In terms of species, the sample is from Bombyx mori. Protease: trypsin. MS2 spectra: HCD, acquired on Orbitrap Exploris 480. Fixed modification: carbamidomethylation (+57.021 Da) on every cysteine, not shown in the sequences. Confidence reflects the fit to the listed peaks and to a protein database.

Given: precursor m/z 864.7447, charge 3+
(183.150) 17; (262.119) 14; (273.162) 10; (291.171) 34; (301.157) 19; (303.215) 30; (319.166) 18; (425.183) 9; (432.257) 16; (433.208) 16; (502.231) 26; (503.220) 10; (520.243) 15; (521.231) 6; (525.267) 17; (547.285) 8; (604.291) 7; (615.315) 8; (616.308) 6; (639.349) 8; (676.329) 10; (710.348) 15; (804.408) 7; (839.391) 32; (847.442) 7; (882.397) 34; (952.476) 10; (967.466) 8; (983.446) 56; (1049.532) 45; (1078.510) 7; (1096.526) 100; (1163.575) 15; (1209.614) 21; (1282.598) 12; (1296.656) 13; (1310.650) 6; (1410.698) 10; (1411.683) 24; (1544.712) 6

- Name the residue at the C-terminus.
  Arginine, R.

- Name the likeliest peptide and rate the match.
  FGVYHSLYEWFNPIYEEDKR, 0.99

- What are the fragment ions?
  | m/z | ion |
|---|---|
| 1049.53 | y8 |
| 839.39 | y6 |
| 303.22 | y2 |
| 525.27 | y8^2 |
| 1163.58 | y9 |
| 262.12 | internal FN |
| 1282.60 | b10 |
| 952.48 | y7 |
| 676.33 | y5 |
| 967.47 | b8 |
| 547.29 | y4 |
| 804.41 | b7 |
| 1078.51 | b9-H2O |
| 604.29 | b5 |
| 1310.65 | y10 |

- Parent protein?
  Putative alpha-L-fucosidase (BmFucA, A0A8D5Y487), residues 175 to 194.

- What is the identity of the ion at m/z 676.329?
  That peak, m/z 676.329, is y5: the last 5 residues (EEDKR), charge 1+.

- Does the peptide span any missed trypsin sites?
  The enzyme failed to cut after K19, giving a count of 1.